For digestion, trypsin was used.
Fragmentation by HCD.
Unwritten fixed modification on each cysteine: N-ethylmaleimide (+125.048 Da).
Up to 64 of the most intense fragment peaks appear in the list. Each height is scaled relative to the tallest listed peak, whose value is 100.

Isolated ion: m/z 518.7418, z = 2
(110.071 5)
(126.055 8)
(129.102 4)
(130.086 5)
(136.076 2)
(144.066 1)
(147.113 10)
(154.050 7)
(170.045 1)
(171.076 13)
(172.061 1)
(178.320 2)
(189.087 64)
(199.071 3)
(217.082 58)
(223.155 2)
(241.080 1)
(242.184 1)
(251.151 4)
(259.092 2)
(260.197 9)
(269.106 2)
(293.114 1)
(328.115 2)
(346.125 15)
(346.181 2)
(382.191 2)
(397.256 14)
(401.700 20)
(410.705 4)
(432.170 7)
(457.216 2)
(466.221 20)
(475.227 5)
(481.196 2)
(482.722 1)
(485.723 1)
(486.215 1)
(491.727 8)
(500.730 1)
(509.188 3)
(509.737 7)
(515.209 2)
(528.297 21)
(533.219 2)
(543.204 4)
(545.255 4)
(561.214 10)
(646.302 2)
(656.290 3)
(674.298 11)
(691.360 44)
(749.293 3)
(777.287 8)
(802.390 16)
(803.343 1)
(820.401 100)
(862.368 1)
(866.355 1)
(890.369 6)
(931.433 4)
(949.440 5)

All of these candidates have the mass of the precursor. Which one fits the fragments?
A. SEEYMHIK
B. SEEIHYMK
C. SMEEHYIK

Choice A (SEEYMHIK).

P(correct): 0.99
Fragment matches: 147.11 (y1) | 260.20 (y2) | 397.26 (y3) | 528.30 (y4) | 691.36 (y5) | 346.18 (y5²⁺) | 820.40 (y6) | 410.71 (y6²⁺) | 949.44 (y7) | 475.23 (y7²⁺) | 217.08 (b2) | 346.13 (b3) | 509.19 (b4) | 777.29 (b6) | 890.37 (b7) | 129.10 (y1-H2O) | 130.09 (y1-NH3) | 242.18 (y2-H2O) | 802.39 (y6-H2O) | 401.70 (y6-H2O²⁺) | 931.43 (y7-H2O) | 466.22 (y7-H2O²⁺) | 199.07 (b2-H2O) | 328.12 (b3-H2O) | 189.09 (a2) | 481.20 (a4) | 749.29 (a6) | 509.74 (prec-H2O²⁺) | 223.16 (int. HI-CO) | 241.08 (int. EE-H2O) | 251.15 (int. HI) | 259.09 (int. EE) | 269.11 (int. MH) | 293.11 (int. EY) | 382.19 (int. MHI) | 432.17 (int. YMH) | 545.26 (int. YMHI) | 561.21 (int. EYMH) | 110.07 (imm(H)) | 136.08 (imm(Y))